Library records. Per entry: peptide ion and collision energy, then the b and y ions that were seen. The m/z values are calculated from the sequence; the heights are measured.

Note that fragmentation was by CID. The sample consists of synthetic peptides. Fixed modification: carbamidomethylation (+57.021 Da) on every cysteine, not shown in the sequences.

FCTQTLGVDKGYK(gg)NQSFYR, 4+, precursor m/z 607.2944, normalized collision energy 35
243.129	1	y3^2+
308.106	13	b2
338.182	3	y2
409.154	2	b3
426.207	2	y9^3+
468.905	4	y10^3+
485.251	11	y3
507.248	2	y11^3+
528.765	3	y7^2+
537.213	2	b4
538.264	1	b13^3+
540.271	4	y12^3+
559.278	5	y13^3+
572.283	24	y4
575.782	4	b10^2+
576.279	9	b14^3+
596.972	2	y14^3+
618.965	3	b15^3+
630.655	3	y15^3+
638.260	10	b5
638.807	6	y9^2+
673.341	3	y16^3+
685.824	2	b12^2+
696.998	1	b17^3+
700.341	6	y5
702.855	5	y10^2+
707.024	100	y17^3+
751.344	4	b6
760.368	18	y11^2+
806.893	2	b13^2+
808.366	3	b7
809.902	5	y12^2+
814.384	5	y6
838.413	32	y13^2+
863.914	1	b14^2+
894.955	10	y14^2+
945.479	17	y15^2+

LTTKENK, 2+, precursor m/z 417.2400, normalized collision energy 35
147.113	17	y1
215.139	26	b2
261.156	78	y2
287.166	9	b5^2+
310.174	26	y5^2+
344.187	4	b6^2+
360.698	61	y6^2+
390.198	57	y3
444.282	13	b4
518.293	13	y4
573.324	70	b5
619.341	100	y5
687.367	22	b6
720.389	30	y6

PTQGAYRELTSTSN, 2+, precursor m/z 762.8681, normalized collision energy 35
321.140	2	y3
327.166	2	b3
408.173	2	y4
455.225	2	b5
509.220	6	y5
559.285	4	b10^2+
599.789	1	y11^2+
602.801	8	b11^2+
618.288	2	b6
622.304	4	y6
653.325	7	b12^2+
663.818	5	y12^2+
696.841	10	b13^2+
714.342	5	y13^2+
774.389	4	b7
903.432	5	b8
907.448	4	y8
1016.516	28	b9
1070.511	100	y9
1117.564	19	b10
1141.548	2	y10
1198.570	6	y11
1204.596	6	b11
1305.643	2	b12
1326.628	2	y12

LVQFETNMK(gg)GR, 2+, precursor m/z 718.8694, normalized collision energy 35
213.160	5	b2
232.140	25	y2
341.218	35	b3
360.185	3	y5^2+
410.708	4	y6^2+
474.278	46	y3
475.230	10	y7^2+
488.287	19	b4
548.764	4	y8^2+
603.303	84	b9^2+
605.319	43	y4
612.793	86	y9^2+
617.329	22	b5
631.814	2	b10^2+
662.327	35	y10^2+
718.377	1	b6
820.409	100	y6
832.420	8	b7
949.452	69	y7
963.460	15	b8
1096.520	94	y8
1205.598	25	b9
1224.579	18	y9
1262.620	6	b10

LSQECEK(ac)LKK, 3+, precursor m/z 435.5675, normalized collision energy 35
201.123	7	b2
279.702	1	y4^2+
424.239	7	y6^2+
488.760	9	y7^2+
552.790	62	y8^2+
596.306	100	y9^2+

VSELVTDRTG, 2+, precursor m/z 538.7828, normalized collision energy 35
177.087	5	y2
187.108	4	b2
316.150	10	b3
324.669	3	y6^2+
333.188	9	y3
429.234	34	b4
445.733	8	y8^2+
448.215	24	y4
450.743	6	b8^2+
489.249	5	y9^2+
501.267	46	b9^2+
528.303	35	b5
549.263	100	y5
629.350	6	b6
648.331	64	y6
744.377	4	b7
761.415	23	y7
890.458	13	y8
900.479	20	b8
977.490	4	y9

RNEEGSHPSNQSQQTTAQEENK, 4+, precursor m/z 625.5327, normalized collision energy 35
261.156	5	y2
390.198	5	y3
441.861	14	b12^3+
460.720	9	y8^2+
484.547	9	b13^3+
519.241	14	y4
524.749	18	y9^2+
527.233	36	b14^3+
529.237	5	b4
554.742	27	b10^2+
560.916	100	b15^3+
586.258	5	b5
588.778	95	y10^2+
594.598	14	b16^3+
609.614	5	y16^3+
618.771	27	b11^2+
647.299	27	y5
660.963	9	b18^3+
662.287	23	b12^2+
703.978	18	b19^3+
718.337	32	y6
726.317	41	b13^2+
746.992	18	b20^3+
785.006	23	b21^3+
790.346	23	b14^2+
810.349	5	b7
819.384	32	y7
840.870	14	b15^2+
891.393	5	b16^2+
920.432	23	y8
1048.491	9	y9

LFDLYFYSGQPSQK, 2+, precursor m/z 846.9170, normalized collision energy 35
275.171	1	y2
362.203	2	y3
376.187	12	b3
459.256	93	y4
489.271	5	b4
521.254	1	y9^2+
587.315	6	y5
644.336	29	y6
652.334	20	b5
716.841	2	y12^2+
731.368	40	y7
799.403	20	b6
894.432	44	y8
962.466	24	b7
1041.500	60	y9
1049.498	13	b8
1106.519	9	b9
1204.563	29	y10
1234.578	100	b10
1317.647	4	y11
1331.631	1	b11
1418.663	1	b12
1432.674	5	y12
1546.721	7	b13

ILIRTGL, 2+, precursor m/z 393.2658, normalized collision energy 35
227.175	38	b2
290.171	2	y3
327.719	1	b6^2+
336.724	1	y6^2+
340.259	2	b3
446.272	7	y4
496.361	3	b4
559.356	100	y5
654.430	2	b6
672.440	9	y6

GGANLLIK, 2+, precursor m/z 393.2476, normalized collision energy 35
115.050	5	b2
147.113	90	y1
186.087	20	b3
260.197	84	y2
300.130	12	b4
300.708	3	y5^2+
336.226	66	y6^2+
364.737	30	y7^2+
373.281	51	y3
413.214	16	b5
486.365	25	y4
526.298	41	b6
600.408	66	y5
639.382	100	b7
671.445	58	y6

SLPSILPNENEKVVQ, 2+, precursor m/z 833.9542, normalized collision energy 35
246.145	1	y2
298.176	1	b3
480.243	8	y8^2+
498.292	3	b5
602.351	1	y5
611.376	10	b6
711.385	5	b13^2+
716.394	2	y6
733.896	100	y13^2+
760.920	13	b14^2+
1056.532	57	y9
1169.616	21	y10
1282.700	1	y11
1322.695	1	b12
1421.763	7	b13
1520.832	8	b14

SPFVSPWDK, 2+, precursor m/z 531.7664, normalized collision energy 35
185.092	6	b2
262.140	2	y2
332.160	24	b3
431.229	33	b4
439.724	29	y7^2+
448.219	2	y3
488.250	37	y8^2+
518.261	8	b5
545.272	19	y4
615.314	1	b6
632.304	100	y5
731.372	37	y6
801.393	2	b7
878.441	39	y7
916.420	5	b8

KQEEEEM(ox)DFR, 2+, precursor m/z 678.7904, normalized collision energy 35
257.161	2	b2
322.187	100	y2
386.203	3	b3
387.169	2	b6^2+
437.214	3	y3
515.246	3	b4
584.250	8	y4
614.743	11	y9^2+
644.289	4	b5
713.292	9	y5
773.331	4	b6
842.335	10	y6
920.367	1	b7
971.378	35	y7
1035.394	85	b8
1100.420	24	y8
1182.462	2	b9
1228.479	14	y9

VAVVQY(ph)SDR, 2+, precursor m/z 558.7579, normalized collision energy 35
171.113	13	b2
175.119	4	y1
270.181	38	b3
290.146	4	y2
369.250	20	b4
374.637	9	y5^2+
377.178	8	y3
424.171	24	y6^2+
473.705	67	y7^2+
497.308	15	b5
509.224	15	y8^2+
620.208	42	y4
740.338	7	b6
748.266	62	y5
827.370	3	b7
847.335	100	y6
942.397	5	b8
946.403	29	y7
1017.440	2	y8